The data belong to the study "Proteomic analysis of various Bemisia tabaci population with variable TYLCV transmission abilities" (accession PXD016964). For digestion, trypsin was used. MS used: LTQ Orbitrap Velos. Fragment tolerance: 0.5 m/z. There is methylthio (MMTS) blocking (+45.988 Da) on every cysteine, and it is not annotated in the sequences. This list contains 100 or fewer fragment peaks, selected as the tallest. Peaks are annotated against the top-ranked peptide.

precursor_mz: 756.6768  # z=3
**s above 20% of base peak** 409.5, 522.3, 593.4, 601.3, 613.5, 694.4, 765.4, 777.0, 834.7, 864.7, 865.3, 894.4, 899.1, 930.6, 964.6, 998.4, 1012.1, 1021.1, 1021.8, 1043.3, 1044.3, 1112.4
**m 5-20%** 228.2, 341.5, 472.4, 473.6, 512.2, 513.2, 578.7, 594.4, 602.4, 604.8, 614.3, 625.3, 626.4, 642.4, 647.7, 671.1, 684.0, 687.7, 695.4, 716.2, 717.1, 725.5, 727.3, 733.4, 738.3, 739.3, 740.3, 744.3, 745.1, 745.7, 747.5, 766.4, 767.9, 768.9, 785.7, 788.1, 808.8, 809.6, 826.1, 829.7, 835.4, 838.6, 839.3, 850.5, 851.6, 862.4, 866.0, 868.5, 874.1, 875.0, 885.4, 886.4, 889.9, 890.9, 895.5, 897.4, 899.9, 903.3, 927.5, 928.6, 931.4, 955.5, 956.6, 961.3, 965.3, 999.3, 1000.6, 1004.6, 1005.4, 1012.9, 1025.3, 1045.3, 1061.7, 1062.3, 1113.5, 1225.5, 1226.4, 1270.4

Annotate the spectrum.
522.3 -> y4 | 593.4 -> y5 | 694.4 -> y6 | 765.4 -> y7 | 894.4 -> y8 | 1043.3 -> y9 | 1270.4 -> y11 | 777.0 -> y14^2 | 834.7 -> y15^2 | 899.1 -> y16^2 | 964.6 -> y17^2 | 1021.1 -> y18^2 | 228.2 -> b2 | 472.4 -> b4 | 601.3 -> b5 | 716.2 -> b6 | 927.5 -> b8 | 998.4 -> b9 | 1112.4 -> b10 | 1225.5 -> b11 | 613.5 -> b11^2 | 687.7 -> b12^2 | 788.1 -> b14^2 | 838.6 -> b15^2 | 874.1 -> b16^2 | 930.6 -> b17^2 | 1061.7 -> b19^2 | 1012.1 -> y18-H2O^2 | 864.7 -> b16-H2O^2 | 594.4 -> y5+i | 602.4 -> b5+i | 695.4 -> y6+i | 717.1 -> b6+i | 766.4 -> y7+i | 895.5 -> y8+i | 928.6 -> b8+i | 999.3 -> b9+i | 1044.3 -> y9+i | 1113.5 -> b10+i | 1226.4 -> b11+i

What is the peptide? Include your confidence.
1. NILMEDPNANICEATALCLK, 99%